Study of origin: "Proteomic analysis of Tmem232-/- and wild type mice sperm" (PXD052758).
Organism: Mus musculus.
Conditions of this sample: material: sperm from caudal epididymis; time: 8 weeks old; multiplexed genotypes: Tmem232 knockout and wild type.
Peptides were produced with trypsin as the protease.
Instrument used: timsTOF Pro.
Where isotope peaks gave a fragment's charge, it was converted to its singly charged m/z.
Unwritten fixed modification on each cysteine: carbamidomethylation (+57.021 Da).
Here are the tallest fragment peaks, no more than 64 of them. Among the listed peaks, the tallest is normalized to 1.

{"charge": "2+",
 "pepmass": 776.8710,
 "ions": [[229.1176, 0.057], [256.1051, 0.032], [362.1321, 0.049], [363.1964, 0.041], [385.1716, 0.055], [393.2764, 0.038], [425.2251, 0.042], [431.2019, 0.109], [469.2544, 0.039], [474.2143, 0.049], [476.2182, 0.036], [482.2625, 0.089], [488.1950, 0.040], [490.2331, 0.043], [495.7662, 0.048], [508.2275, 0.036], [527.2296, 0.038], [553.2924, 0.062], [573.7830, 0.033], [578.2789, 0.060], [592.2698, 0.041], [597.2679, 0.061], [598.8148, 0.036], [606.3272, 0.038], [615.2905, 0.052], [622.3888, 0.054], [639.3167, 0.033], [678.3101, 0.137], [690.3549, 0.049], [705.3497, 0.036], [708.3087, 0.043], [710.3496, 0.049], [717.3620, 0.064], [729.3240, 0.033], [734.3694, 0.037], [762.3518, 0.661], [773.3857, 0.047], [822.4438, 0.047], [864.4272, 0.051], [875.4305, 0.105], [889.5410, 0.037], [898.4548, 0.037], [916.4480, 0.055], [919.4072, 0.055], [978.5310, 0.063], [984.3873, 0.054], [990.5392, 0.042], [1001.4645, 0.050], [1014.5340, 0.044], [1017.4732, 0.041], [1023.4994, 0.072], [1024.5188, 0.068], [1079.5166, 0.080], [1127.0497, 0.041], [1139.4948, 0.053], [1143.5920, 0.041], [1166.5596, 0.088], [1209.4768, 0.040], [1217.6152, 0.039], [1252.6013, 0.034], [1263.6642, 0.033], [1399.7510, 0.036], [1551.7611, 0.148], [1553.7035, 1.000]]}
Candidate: DASLSGFLPSFQHF (0.75)
What each peak is: [(431.20, "y3"), (474.21, "b5"), (578.28, "y4"), (678.31, "b7"), (710.35, "y13-H2O 2+"), (762.35, "y6"), (773.39, "b8-H2O"), (875.43, "y7"), (1079.52, "y9"), (1166.56, "y10")]